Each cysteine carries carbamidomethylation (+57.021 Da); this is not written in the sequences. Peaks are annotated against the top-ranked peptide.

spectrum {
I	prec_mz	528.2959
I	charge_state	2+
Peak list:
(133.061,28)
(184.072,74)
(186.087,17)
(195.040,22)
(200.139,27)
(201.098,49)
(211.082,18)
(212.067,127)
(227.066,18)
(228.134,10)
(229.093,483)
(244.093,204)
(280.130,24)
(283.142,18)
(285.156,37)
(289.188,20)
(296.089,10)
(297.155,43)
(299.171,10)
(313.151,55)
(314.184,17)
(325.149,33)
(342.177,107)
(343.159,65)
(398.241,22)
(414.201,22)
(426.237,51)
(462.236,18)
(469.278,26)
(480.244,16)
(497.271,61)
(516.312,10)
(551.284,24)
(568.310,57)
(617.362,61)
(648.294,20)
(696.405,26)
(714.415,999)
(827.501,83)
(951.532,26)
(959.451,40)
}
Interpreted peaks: 289.188 y3; 516.312 y5; 617.362 y6; 714.415 y7; 827.501 y8; 229.093 b2; 342.177 b3; 200.139 y2-H2O; 696.405 y7-H2O; 211.082 b2-H2O; 212.067 b2-NH3; 325.149 b3-NH3; 201.098 a2; 314.184 a3; 228.134 int. NI; 299.171 int. NLA; 313.151 int. PTN; 426.237 int. NIPT; 497.271 int. PTNLA; 568.310 int. PTNLAA
Top hit: NNIPTNLAAK
Assignment confidence: confident
Other candidates: n/a
Modifications: none; Monoisotopic mass: 1054.5771 Da; Intensity explained: 75%; Bond coverage: 5 of 9; Stretches of unproven order: N6-L7, A8-K10

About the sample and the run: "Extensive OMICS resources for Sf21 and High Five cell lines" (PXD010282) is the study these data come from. Species listed for the study: Spodoptera frugiperda and Trichoplusia ni. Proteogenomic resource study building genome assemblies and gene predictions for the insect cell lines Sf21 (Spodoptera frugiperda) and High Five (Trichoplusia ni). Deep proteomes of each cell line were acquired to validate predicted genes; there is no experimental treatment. Conditions of this sample: strain: High Five; material: cells; extract: tryptic peptides, high pH reversed-phase prefractionated; method: MaxQuant Andromeda peak list, HCD FTMS. Protein digestion was performed with trypsin. Charge deconvolution was applied to those fragments whose charge was readable.